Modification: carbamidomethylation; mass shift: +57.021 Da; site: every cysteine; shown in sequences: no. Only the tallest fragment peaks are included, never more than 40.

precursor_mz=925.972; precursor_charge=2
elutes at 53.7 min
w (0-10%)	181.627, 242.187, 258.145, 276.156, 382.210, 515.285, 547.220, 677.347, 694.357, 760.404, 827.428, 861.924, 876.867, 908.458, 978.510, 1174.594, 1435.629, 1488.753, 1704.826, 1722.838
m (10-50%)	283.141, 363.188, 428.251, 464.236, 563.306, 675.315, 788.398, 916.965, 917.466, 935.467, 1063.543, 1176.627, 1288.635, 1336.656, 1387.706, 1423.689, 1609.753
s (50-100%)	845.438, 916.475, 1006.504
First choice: KLGESCLFAPANVTSEK
Confidence in the match: 99%
Also possible: none in contention
PTMs: only the fixed ones | Monoisotopic mass: 1849.9244 Da | Explained intensity: 95% | Backbone bonds with an ion: 14 of 16 | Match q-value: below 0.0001 | Organism: Cricetulus griseus
Assignments:
mz,ion
242.19,b2
258.15,y2-H2O
276.16,y2
283.14,internal-PAN
363.19,y3
382.21,internal-PANV
428.25,b4
464.24,y4
515.29,b5
563.31,y5
675.32,b6
677.35,y6
694.36,b13^2
760.40,a7
788.40,b7
827.43,y8-H2O
845.44,y8
861.92,y16^2
916.48,y9
916.97,prec-H2O^2
917.47,prec-NH3^2
935.47,b8
978.51,a9
1006.50,b9
1063.54,y10
1174.59,b11
1176.63,y11
1288.64,b12
1336.66,y12
1387.71,b13
1423.69,y13
1488.75,b14
1609.75,y15
1704.83,b16
1722.84,y16

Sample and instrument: Biological source: Cricetulus griseus. Experimental condition: strain: CHO-K1GS (non-antibody producing); material: cell pellet; medium: CD FortiCHO with 4 mM L-glutamine; treatment: cycloheximide before harvest; dose: 100 µg/ml for 5 min; time: 96 h (exponential phase). The protease used was trypsin. Data were collected with HCD fragmentation on Orbitrap Eclipse.